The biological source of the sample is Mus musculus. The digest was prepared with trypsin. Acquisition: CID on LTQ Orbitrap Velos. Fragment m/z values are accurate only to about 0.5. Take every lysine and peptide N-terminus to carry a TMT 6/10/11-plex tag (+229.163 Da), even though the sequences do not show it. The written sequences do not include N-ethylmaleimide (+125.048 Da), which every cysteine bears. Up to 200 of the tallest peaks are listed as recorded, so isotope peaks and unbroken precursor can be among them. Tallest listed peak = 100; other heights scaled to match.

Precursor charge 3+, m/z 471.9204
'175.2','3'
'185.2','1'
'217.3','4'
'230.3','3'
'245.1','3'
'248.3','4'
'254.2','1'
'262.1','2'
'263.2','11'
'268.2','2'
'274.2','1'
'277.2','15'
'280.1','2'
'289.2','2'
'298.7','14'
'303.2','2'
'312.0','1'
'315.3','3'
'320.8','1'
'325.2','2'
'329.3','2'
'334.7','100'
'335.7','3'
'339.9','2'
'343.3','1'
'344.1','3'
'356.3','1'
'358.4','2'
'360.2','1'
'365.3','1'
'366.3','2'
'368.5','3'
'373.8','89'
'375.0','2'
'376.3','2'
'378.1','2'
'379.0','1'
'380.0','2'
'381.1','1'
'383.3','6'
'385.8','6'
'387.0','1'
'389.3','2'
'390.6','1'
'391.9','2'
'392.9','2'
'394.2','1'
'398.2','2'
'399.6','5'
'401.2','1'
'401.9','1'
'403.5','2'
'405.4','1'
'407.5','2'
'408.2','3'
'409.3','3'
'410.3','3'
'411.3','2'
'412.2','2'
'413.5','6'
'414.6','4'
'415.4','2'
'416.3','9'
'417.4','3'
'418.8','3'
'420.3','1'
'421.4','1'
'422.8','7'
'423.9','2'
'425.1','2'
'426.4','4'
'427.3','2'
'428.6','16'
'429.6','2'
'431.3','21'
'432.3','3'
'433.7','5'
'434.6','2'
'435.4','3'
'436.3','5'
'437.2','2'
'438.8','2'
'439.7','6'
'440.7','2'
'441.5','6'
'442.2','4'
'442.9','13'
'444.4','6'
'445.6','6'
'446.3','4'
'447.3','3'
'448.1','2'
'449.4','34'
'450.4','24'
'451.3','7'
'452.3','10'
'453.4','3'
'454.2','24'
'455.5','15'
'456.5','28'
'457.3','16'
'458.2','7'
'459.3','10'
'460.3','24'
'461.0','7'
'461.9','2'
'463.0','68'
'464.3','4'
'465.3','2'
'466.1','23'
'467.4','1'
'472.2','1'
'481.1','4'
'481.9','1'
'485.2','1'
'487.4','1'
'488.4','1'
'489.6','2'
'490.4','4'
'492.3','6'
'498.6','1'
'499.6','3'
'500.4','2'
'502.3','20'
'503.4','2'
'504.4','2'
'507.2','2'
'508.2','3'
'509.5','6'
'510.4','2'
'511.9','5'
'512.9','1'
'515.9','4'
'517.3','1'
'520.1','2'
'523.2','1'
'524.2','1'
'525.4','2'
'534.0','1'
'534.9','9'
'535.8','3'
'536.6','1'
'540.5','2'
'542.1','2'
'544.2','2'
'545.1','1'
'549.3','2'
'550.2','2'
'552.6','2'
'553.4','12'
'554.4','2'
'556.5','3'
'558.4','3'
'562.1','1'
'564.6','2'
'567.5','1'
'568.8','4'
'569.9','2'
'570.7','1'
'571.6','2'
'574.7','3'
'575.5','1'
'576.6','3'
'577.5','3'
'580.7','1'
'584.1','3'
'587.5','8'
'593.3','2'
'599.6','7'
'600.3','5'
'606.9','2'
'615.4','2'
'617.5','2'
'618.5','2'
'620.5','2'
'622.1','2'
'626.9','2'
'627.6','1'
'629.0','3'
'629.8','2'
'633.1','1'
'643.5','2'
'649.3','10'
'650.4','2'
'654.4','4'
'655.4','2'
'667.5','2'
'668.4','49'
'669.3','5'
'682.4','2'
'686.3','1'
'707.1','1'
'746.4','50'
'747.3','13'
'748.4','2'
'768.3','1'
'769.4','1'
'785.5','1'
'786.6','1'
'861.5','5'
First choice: VSHDPFAQQR 0.99
Calculated monoisotopic mass: 1412.7364 Da; Bonds covered: 9 of 9; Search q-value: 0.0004; Source protein: Receptor-interacting serine/threonine-protein kinase 1 (Ripk1, Q60855); Protein positions: 414-423; Measured neutral mass: 1412.739 Da; Order taken from the database: none
Assignments: 334.7: b(4)^2+; 373.8: y(6)^2+; 746.4: y(6); 668.4: b(4); 466.1: p-H2O^3+; 431.3: y(3); 502.3: y(4); 277.2: b(3)^2+; 747.3: y(6) isotope; 553.4: b(3); 649.3: y(5); 416.3: b(2); 669.3: b(4) isotope; 861.5: y(7); 432.3: y(3) isotope; 417.4: b(2) isotope; 175.2: y(1); 329.3: b(1); 303.2: y(2); 554.4: b(3) isotope; 503.4: y(4) isotope